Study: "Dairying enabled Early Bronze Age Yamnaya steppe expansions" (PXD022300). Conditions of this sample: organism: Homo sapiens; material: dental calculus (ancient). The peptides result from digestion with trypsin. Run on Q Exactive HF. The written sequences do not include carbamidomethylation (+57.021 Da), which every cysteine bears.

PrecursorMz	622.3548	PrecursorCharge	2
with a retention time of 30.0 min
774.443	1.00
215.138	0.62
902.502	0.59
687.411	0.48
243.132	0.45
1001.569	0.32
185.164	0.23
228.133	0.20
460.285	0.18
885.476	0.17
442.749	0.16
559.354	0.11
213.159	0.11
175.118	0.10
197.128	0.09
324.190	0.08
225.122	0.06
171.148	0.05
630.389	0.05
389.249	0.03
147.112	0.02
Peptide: EIVQSGAVAITR [99%]
Formula: C53H94N16O18; Monoisotopic mass: 1242.6932 Da; Bond coverage: 9 of 11; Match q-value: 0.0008; Observed mass: 1242.695 Da; Residues whose order the peaks leave open: E1-I2, I10-T11
Assignments: 175.118 is y1; 185.164 is internal IV-CO; 213.159 is internal IV; 215.138 is a2; 225.122 is b2-H2O; 228.133 is internal VQ; 243.132 is b2; 324.190 is b3-H2O; 389.249 is y3; 442.749 is y9-H2O^2; 460.285 is y4; 559.354 is y5; 630.389 is y6; 687.411 is y7; 774.443 is y8; 885.476 is y9-NH3; 902.502 is y9; 1001.569 is y10